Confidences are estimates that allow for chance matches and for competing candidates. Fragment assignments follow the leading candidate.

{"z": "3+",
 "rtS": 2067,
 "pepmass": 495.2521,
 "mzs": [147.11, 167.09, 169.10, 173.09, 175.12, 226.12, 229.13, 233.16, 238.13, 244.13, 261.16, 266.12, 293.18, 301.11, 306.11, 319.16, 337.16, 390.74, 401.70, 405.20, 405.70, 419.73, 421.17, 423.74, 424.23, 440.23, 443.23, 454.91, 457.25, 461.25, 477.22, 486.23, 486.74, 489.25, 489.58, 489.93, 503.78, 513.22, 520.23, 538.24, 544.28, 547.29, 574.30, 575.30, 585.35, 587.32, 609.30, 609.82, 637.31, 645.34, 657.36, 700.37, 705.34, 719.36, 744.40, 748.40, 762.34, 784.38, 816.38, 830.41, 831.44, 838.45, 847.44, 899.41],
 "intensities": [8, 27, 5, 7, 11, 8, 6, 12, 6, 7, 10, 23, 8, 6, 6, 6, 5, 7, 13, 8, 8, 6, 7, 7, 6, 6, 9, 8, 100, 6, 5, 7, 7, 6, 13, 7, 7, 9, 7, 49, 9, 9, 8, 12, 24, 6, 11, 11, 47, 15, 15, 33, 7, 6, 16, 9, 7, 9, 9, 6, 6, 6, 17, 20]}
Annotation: 175.12 y1, 457.25 y4, 229.13 y4^2, 585.35 y5, 293.18 y5^2, 700.37 y6, 847.44 y7, 424.23 y7^2, 574.30 y10^2, 609.82 y11^2, 645.34 y12^2, 266.12 b2, 337.16 b3, 538.24 b5, 637.31 b6, 319.16 b6^2, 784.38 b7, 899.41 b8, 440.23 y4-NH3, 830.41 y7-NH3, 520.23 b5-H2O, 167.09 a1, 489.25 parent-H2O^3, 489.58 parent-NH3^3, 244.13 internal-DK
Best hit: H[Carbamidomethyl]AASNVFDKPGQR
Match confidence: 70%
Alternatives: [Carbamidomethyl]-HAASNVFDKPGQR, probability 20%
Precursor neutral mass: 1482.734 Da

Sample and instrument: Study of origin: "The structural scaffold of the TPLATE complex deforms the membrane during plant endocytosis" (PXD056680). Derived from Arabidopsis thaliana. enzyme=trypsin.